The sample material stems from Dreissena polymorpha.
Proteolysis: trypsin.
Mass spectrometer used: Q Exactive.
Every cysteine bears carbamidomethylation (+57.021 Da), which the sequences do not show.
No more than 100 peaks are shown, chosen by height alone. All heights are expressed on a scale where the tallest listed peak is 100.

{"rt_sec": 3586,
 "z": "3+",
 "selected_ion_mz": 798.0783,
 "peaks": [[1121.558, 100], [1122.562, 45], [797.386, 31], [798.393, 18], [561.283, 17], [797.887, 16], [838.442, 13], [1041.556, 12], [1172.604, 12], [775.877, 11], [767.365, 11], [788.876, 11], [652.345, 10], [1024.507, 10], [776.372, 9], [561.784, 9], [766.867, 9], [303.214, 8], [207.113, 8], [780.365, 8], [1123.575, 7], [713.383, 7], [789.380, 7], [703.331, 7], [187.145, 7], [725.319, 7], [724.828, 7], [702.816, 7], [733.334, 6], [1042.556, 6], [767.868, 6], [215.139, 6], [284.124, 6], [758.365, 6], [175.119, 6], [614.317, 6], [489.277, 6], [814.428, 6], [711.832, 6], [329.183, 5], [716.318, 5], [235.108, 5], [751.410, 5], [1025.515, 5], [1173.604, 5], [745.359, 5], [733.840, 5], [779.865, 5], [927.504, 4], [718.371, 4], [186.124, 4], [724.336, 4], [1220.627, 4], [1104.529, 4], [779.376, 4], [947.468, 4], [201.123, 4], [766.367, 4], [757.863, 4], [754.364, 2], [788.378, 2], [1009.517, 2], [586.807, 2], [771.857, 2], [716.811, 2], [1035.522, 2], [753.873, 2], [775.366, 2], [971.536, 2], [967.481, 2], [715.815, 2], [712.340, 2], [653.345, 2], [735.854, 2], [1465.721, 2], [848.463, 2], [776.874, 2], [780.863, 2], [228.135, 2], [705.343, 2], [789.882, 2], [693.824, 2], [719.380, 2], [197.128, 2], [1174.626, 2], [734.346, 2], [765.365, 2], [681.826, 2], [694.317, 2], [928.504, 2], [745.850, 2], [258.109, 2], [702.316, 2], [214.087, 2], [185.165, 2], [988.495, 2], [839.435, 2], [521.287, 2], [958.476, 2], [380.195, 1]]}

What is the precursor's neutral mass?
It is 2391.213 Da, since (m/z − 1.00728) × 3 gives that value.

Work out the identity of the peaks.
1121.558 y10 | 1122.562 y10 13C | 561.283 y10^2+ | 838.442 y7 | 1041.556 b10 | 1172.604 b11 | 652.345 y5 | 1024.507 y9 | 561.784 y10^2+ 13C | 303.214 y2 | 713.383 b7 | 187.145 TL-28 internal | 1042.556 b10 13C | 215.139 TL internal | 284.124 PGE internal | 175.119 y1 | 614.317 b6 | 489.277 y4 | 814.428 b8 | 329.183 TLN internal | 751.410 y6 | 1025.515 y9 13C | 1173.604 b11 13C | 927.504 b9 | 186.124 b2 | 1220.627 y11 | 1104.529 y10-17 | 201.123 VT internal | 586.807 b11^2+ | 967.481 y8 | 653.345 y5 13C | 1465.721 y13 | 228.135 LN internal | 197.128 VP internal | 928.504 b9 13C | 521.287 b10^2+

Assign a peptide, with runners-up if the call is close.
#1 GKEDALVTLNMVPGESVYGEKR (confidence 99%)

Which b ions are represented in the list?
b2, b6, b7, b8, b9, b10 and b11.

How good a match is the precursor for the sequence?
The calculated m/z equals 798.0774; accordingly, the error equals +1.1 ppm.

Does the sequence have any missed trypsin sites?
2 (after K2 and K21).